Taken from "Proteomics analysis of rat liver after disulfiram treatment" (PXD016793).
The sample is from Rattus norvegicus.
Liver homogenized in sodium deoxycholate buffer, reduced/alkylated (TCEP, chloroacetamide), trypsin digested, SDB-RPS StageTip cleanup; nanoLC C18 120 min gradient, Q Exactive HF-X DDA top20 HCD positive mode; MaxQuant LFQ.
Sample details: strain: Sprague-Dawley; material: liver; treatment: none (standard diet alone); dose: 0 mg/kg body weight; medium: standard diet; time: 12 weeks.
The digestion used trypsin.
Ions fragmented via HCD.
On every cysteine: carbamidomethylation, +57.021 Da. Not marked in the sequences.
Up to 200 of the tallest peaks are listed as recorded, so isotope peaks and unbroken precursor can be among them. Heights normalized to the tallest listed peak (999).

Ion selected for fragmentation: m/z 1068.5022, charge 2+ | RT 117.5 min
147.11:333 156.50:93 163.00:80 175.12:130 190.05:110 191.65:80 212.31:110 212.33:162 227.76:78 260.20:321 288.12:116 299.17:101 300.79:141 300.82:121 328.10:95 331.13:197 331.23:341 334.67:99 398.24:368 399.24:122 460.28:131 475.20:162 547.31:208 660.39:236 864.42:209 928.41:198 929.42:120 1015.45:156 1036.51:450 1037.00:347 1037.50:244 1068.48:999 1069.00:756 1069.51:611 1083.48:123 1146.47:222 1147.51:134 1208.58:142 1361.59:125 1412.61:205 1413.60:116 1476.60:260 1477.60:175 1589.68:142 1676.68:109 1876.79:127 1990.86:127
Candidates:
- [Acetyl]-M[Oxidation]ERPQLDSMSQDLSEALK (99%)
Chemical formula: C87H146N24O34S2
Precursor error: +1.1 ppm
Intensity explained: 43%
Bond coverage: 12 of 17
Source protein: Heme oxygenase 1 (Hmox1, P06762)
Location: 1-18
Species: Rattus norvegicus
Observed mass: 2134.990 Da
Peaks accounted for: 147.11 y1, 190.05 b1, 260.20 y2, 288.12 SEA internal, 331.13 SQD internal, 331.23 y3, 460.28 y4, 475.20 b3, 547.31 y5, 660.39 y6, 864.42 b7-CH4SO, 928.41 b7, 929.42 b7 isotope, 1015.45 b8, 1146.47 b9, 1208.58 y11, 1361.59 b11, 1412.61 b12-CH4SO, 1413.60 b12-CH4SO isotope, 1476.60 b12, 1477.60 b12 isotope, 1589.68 b13, 1876.79 b16